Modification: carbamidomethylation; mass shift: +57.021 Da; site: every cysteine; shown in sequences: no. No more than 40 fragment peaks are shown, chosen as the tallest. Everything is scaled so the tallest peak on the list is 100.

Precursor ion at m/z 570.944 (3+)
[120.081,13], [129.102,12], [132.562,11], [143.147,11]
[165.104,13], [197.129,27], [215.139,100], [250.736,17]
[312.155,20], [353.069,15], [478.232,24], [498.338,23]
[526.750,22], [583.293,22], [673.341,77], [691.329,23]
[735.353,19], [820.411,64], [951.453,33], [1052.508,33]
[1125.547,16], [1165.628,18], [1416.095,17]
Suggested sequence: ELSSELTMFHDFVR
Match probability: 90%
Protein match: Nucleoporin NUP188 homolog (LOC113496510, A0A7E5VTB5)
Labelled peaks: y5 (673.34); y6 +F (820.41); y7 +M (951.45); y8 +T (1052.51); y8 2+ (526.75); y9 2+ +L (583.29); y11 2+ +SE (691.33); b3-H2O (312.16); a2 (215.14); immonium F (120.08)

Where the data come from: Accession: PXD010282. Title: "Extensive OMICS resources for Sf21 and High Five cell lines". Species in the dataset: Spodoptera frugiperda and Trichoplusia ni. Conditions of this sample: strain: High Five; material: cells; extract: tryptic peptides, high pH reversed-phase prefractionated; method: MaxQuant Andromeda peak list, HCD FTMS. Peptides were generated by digestion with trypsin. Where isotope peaks gave a fragment's charge, it was converted to its singly charged m/z.